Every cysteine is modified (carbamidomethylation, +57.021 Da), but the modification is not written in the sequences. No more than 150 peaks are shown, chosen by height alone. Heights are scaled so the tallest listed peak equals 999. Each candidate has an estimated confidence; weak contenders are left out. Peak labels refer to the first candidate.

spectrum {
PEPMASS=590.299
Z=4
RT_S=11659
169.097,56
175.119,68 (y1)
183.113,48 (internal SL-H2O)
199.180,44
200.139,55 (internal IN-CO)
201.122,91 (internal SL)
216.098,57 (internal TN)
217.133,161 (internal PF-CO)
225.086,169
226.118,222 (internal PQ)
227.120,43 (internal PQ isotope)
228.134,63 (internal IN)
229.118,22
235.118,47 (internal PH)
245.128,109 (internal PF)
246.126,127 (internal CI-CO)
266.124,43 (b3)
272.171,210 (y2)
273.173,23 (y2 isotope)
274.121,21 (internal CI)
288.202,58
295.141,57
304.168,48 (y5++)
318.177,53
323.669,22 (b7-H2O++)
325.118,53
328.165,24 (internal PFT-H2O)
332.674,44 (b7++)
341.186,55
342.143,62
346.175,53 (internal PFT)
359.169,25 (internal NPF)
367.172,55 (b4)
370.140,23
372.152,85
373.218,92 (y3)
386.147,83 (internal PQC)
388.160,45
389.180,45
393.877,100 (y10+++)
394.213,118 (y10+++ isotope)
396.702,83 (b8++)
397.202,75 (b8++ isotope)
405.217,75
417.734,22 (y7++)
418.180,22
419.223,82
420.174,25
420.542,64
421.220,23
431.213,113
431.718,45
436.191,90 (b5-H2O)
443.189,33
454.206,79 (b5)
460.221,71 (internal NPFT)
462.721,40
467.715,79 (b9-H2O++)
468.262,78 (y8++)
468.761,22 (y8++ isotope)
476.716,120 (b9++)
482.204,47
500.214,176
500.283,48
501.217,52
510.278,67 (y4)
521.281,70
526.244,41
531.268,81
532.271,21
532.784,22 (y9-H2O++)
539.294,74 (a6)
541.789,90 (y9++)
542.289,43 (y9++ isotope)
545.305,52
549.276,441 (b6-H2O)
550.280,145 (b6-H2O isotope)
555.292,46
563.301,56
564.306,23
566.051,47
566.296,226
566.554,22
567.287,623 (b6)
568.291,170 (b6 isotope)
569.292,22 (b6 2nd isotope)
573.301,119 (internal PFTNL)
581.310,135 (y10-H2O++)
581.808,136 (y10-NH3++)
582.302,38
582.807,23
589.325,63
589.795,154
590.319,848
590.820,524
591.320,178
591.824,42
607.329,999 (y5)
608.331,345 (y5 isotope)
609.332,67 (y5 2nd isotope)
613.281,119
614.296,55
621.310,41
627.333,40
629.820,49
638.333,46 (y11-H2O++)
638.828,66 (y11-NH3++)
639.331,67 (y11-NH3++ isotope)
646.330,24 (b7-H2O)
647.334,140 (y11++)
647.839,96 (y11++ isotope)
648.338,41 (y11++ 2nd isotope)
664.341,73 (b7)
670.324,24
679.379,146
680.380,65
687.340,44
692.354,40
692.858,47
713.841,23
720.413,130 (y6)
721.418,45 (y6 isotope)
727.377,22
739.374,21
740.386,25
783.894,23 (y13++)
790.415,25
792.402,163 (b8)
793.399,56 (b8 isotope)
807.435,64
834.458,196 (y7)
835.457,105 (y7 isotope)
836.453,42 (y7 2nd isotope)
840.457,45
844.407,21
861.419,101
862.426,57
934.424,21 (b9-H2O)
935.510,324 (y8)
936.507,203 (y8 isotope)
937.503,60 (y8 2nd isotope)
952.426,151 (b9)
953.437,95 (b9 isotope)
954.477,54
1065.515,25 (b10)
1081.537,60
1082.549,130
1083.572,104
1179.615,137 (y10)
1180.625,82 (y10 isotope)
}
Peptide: AGHTSLPQCINPFTNLPHTPR [99%]
Modified residues: only the fixed ones
Molecular formula: C103H160N32O30S
Matched intensity: 61%
Cleavages seen: 18 of 20
Organism: Homo sapiens
Precursor neutral mass: 2357.167 Da

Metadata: The biological material was derived from Homo sapiens. Experimental condition: strain: K562; treatment: none (nuclear proteome); extract: nuclear extract, FASP digest; method: label-free, SAX fractionation; fraction: SAX pH 11. Fragment ions were generated by HCD.